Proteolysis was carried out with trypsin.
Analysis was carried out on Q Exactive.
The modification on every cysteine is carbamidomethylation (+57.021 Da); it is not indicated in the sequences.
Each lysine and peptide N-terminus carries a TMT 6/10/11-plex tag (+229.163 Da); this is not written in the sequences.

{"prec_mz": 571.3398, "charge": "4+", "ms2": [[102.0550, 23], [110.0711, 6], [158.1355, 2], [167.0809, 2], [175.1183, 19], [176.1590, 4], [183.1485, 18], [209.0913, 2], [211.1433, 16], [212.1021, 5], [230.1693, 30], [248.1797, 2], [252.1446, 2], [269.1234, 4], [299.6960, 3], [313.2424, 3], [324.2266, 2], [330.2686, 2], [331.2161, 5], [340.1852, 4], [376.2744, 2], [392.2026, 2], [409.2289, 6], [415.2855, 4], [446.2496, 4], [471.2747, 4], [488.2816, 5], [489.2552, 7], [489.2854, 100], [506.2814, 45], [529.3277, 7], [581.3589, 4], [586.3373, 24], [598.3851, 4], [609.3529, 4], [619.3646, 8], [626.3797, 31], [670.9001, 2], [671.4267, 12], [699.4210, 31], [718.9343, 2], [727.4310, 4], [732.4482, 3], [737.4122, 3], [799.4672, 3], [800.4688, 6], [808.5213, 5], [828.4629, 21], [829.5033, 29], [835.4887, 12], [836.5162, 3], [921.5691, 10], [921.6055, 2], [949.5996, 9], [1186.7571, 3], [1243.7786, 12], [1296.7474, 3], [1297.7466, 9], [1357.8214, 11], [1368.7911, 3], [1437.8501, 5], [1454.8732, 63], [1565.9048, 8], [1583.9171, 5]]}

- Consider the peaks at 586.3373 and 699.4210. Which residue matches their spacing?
  The difference is 113.0837, which corresponds to leucine or isoleucine (L/I), residue mass 113.0841.

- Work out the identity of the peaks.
  b3	489.2854
y11	1454.8732
y4	506.2814
b5	699.4210
internal-PNGK	626.3797
cleaved tag	230.1693
y7	829.5033
b4	586.3373
immonium E	102.0550
b6	828.4629
y1	175.1183
internal-PI-CO	183.1485
internal-PI	211.1433
a5	671.4267
y9	1243.7786
y10	1357.8214
y12-H2O	1565.9048
y5	619.3646
y4-NH3	489.2552
internal-NGK	529.3277
immonium H	110.0711
y3	409.2289
a6	800.4688
y12	1583.9171
internal-PN	212.1021
b1	331.2161
y11-NH3	1437.8501
internal-PIE	340.1852
b3-H2O	471.2747
internal-PNG	269.1234
internal-GK	415.2855
y6	732.4482
internal-PNGKPL	836.5162
y8	1186.7571
internal-PLL	324.2266
y3-NH3	392.2026
y10-NH3++	670.9001

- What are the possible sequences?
  TSAPIEPNGKPLLPPHR
Estimated confidence: secure, 99%
Alternative assignments: none

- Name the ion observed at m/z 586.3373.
  That's b4 at m/z 586.3373, in other words the first 4 residues (TSAP), charge 1+.

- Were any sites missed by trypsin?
  There are none.